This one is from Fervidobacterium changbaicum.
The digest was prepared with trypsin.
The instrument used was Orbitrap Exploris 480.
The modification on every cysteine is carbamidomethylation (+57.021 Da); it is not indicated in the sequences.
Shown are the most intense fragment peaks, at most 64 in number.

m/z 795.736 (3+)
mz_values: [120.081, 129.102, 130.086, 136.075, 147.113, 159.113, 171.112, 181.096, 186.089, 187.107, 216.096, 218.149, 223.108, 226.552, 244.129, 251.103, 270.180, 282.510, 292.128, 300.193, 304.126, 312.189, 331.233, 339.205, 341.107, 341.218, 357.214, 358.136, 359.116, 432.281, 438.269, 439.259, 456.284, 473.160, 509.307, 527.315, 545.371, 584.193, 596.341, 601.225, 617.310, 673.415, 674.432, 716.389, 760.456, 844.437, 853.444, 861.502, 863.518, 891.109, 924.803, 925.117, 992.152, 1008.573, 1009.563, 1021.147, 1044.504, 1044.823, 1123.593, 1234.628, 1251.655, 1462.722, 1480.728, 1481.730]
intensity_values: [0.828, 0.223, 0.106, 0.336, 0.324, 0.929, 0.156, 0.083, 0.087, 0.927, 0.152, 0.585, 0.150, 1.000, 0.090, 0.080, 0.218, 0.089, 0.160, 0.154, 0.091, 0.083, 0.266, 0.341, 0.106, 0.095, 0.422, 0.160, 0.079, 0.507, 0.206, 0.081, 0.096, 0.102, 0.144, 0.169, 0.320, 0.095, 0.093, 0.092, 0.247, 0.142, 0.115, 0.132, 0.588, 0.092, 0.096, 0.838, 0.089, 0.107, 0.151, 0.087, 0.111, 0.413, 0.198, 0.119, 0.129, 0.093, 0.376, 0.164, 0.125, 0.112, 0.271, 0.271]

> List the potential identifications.
SVLGVASYQGGDQDFTSQLTLAK
Conf.: very strong, 99%
Other possibilities: none close

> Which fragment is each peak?
120.081 → imm(F)
129.102 → y1-H2O
130.086 → y1-NH3
136.075 → imm(Y)
147.113 → y1
159.113 → a2
171.112 → internal LG
186.089 → internal QG
187.107 → b2
216.096 → internal SQ
218.149 → y2
223.108 → internal SY-CO
251.103 → internal SY
270.180 → internal VLG
292.128 → internal YQ
300.193 → b3
331.233 → y3
339.205 → b4-H2O
341.218 → internal LGVA
357.214 → b4
358.136 → internal QGGD
432.281 → y4
438.269 → b5-H2O
456.284 → b5
509.307 → b6-H2O
527.315 → b6
545.371 → y5
596.341 → b7-H2O
760.456 → y7
861.502 → y8
1008.573 → y9
1123.593 → y10
1234.628 → y11-NH3
1251.655 → y11
1462.722 → y14-H2O
1480.728 → y14
1481.730 → y14 isotope

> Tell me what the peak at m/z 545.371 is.
Assignment for m/z 545.371: y5, i.e. the last 5 residues (LTLAK), charge 1+.